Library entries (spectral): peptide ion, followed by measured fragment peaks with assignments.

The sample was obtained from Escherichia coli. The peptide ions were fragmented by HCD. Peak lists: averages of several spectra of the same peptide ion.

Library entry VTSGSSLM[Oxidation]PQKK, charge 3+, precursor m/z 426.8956
```text
  129.102 <100> <y1-H2O>
  110.072 <93>
  143.118 <86>
  500.320 <65> <y4>
  173.128 <64> <a2>
  136.076 <57>
  175.119 <56>
  147.113 <54> <y1>
  754.347 <41>
  128.107 <39>
  369.225 <39>
  604.291 <35>
  130.087 <35> <y1-NH3>
  201.123 <34> <b2>
  539.782 <32> <y10 2+>
  572.292 <30>
  553.751 <26>
  159.077 <25>
  515.275 <23>
  547.273 <23>
  161.092 <21>
  226.119 <21>
  101.071 <21> <imm(Q)>
  141.066 <21>
  131.082 <21>
  354.214 <20> <int. PQK>
  120.081 <20>
  171.113 <18>
  507.783 <18> <y10-CH4SO 2+>
  647.355 <17> <y5>
  538.257 <17>
  248.160 <17>
  766.357 <17>
  590.305 <17> <y11 2+>
  496.267 <16> <y9 2+>
  275.208 <16> <y2>
  189.087 <15>
  473.246 <15>
  244.166 <15>
  157.061 <14>
  667.315 <14>
  583.357 <13> <y5-CH4SO>
  195.088 <12>
  187.071 <12>
  532.248 <12>
  847.471 <12> <y7>
  607.786 <12>
  991.523 <11> <y9>
  218.150 <11>
  467.755 <11> <y8 2+>
  138.055 <11>
  240.134 <11>
  113.071 <11>
  186.124 <11>
  183.113 <10> <b2-H2O>
  158.092 <10>
  167.093 <10>
  143.081 <10>
  116.071 <10>
  203.066 <10>
  558.307 <10> <y11-CH4SO 2+>
  927.521 <10> <y9-CH4SO>
  129.066 <9>
  102.055 <9>
```
Probability correct: 99%